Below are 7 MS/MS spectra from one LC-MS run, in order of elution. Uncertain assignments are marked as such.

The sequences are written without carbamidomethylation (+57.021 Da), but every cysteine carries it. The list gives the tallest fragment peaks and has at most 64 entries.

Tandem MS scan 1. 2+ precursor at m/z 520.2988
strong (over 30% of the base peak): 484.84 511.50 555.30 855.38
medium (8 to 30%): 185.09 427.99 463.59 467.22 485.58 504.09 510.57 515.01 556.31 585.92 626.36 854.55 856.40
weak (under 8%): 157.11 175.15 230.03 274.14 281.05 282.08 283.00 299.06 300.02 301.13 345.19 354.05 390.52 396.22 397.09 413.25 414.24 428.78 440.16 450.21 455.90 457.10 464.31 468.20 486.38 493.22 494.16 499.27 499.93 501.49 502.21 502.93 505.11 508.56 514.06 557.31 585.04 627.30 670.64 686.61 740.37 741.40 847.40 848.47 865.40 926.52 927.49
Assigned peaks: none made
Ranked matches: no peptide assigned

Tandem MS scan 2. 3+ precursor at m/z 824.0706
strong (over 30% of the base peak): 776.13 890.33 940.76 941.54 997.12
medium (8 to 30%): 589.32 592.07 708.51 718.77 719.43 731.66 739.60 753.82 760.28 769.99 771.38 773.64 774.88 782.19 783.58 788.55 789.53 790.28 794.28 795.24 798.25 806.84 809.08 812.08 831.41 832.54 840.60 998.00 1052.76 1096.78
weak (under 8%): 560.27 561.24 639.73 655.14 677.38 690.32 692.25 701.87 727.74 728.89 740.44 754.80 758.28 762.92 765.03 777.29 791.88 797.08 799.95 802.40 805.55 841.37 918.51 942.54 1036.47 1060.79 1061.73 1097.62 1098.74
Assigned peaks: none made
Ranked matches: unknown

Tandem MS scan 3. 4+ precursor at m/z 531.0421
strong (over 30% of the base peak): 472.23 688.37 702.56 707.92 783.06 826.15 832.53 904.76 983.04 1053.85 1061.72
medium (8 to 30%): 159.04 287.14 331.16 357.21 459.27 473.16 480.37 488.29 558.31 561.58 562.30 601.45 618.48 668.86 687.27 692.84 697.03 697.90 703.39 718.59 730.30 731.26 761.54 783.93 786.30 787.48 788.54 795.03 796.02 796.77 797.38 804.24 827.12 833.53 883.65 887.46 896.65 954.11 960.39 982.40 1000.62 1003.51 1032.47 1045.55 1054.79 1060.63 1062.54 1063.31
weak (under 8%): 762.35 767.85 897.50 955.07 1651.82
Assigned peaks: none made
Ranked matches: unassigned

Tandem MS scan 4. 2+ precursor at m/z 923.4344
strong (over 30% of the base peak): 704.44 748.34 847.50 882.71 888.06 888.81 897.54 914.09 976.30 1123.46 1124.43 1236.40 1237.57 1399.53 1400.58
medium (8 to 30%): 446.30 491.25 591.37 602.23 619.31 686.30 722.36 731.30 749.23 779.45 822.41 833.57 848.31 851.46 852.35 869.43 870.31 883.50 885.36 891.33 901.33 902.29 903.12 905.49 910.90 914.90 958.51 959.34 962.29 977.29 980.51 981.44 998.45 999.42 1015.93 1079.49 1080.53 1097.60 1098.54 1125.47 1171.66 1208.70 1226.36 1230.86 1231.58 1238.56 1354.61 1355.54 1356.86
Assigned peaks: none made
Ranked matches: not identified

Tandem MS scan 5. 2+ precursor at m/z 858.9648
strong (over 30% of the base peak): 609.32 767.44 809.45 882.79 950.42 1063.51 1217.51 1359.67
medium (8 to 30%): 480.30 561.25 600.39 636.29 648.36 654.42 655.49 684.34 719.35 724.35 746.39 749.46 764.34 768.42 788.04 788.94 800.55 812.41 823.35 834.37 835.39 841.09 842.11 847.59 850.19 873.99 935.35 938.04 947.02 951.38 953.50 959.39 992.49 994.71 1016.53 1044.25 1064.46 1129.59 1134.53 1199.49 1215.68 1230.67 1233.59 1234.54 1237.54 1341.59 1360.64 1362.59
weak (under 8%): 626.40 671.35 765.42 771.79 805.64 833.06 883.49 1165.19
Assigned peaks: none made
Ranked matches: no confident match

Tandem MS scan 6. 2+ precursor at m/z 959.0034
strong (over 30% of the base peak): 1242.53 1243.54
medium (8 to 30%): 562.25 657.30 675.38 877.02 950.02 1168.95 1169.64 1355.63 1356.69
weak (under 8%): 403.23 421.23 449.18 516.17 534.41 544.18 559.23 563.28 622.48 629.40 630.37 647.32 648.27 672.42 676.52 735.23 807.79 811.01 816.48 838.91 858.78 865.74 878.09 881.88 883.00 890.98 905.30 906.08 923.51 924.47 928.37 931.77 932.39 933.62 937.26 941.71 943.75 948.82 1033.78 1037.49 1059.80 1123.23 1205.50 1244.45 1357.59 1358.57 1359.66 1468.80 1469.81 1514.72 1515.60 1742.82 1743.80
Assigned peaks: none made
Ranked matches: unassigned

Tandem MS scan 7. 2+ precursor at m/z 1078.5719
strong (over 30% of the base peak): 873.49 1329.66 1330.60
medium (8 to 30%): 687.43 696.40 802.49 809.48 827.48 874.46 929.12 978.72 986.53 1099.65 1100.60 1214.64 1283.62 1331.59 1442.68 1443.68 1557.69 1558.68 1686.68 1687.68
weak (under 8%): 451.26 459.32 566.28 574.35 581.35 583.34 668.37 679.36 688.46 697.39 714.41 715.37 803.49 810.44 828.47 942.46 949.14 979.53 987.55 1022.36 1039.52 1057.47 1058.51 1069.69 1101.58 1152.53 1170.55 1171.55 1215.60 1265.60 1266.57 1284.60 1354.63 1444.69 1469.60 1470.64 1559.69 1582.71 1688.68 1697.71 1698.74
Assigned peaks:
- y8, 873.49
- y8 M+1, 874.46
- y9, 986.53
- b7-H2O, 696.40
- y10, 1099.65
- y7, 802.49
- b8-H2O, 809.48
- y11, 1214.64
- y6, 687.43
- y10 M+1, 1100.60
- b8, 827.48
- y11 M+1, 1215.60
- y9 M+1, 987.55
- b7, 714.41
- b12-NH3, 1265.60
- y5, 574.35
- y7 M+1, 803.49
- b11-NH3, 1152.53
- y4, 459.32
- b12-NH3 M+1, 1266.57
- b6-H2O, 581.35
- b8 M+1, 828.47
- y6 M+1, 688.46
- b10-NH3, 1039.52
- b7 M+1, 715.37
Ranked matches:
  LSVGLEDINDLIADLDQALK selected as M+1 (90%)

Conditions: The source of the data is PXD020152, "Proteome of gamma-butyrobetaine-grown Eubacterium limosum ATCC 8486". The sample originates from Eubacterium limosum. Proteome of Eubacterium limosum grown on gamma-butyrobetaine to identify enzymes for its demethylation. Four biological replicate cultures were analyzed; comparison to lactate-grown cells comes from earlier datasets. Sample conditions: strain: ATCC 8486; genome: CP019962.1; material: cells; treatment: gamma-butyrobetaine as growth substrate; dose: 50 mM; medium: defined anaerobic low salt medium. Protein digestion was performed with trypsin. Data were collected on Orbitrap Fusion. Fragment masses are of low resolution, good to about 0.5 m/z.